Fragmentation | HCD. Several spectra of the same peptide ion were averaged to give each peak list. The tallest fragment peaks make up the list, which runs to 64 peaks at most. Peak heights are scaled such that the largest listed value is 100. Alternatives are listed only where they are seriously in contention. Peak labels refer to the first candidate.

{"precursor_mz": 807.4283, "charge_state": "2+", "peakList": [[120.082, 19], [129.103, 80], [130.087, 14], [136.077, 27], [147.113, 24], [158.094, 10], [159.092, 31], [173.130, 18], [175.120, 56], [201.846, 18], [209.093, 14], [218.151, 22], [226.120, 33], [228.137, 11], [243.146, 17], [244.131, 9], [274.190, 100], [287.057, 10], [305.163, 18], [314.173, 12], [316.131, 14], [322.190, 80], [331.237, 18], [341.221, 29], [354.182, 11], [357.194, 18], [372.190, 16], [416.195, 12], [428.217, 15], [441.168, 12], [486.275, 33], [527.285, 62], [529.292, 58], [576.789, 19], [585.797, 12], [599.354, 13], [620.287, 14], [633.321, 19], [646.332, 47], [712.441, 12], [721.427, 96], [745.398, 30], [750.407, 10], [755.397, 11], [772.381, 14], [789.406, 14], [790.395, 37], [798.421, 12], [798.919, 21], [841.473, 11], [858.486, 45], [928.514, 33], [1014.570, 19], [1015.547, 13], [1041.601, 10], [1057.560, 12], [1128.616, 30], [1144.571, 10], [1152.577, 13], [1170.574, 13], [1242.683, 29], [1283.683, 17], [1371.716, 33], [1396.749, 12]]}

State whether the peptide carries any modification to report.
No reportable modification.

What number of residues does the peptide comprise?
14 amino acid residues.

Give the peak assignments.
m/z 175.12: y1
m/z 274.19: y2
m/z 486.28: y4
m/z 599.35: y5
m/z 712.44: y6
m/z 841.47: y7
m/z 928.51: y8
m/z 1041.60: y9
m/z 1242.68: y11
m/z 1371.72: y12
m/z 750.41: y13 2+
m/z 243.15: b2
m/z 372.19: b3
m/z 158.09: y1-NH3
m/z 226.12: b2-NH3
m/z 354.18: b3-H2O
m/z 798.42: parent-H2O 2+
m/z 798.92: parent-NH3 2+

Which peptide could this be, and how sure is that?
* NKENSLSELLPDVR - very strong

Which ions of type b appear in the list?
b2 and b3.

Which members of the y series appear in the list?
y1, y2, y4, y5, y6, y7, y8, y9, y11, y12 and y13.

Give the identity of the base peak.
Ion: y2. m/z: 274.190. Corresponds to the last 2 residues (VR), charge 1+.

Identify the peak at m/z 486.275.
Peak m/z 486.275 -> y4: the last 4 residues (PDVR), charge 1+.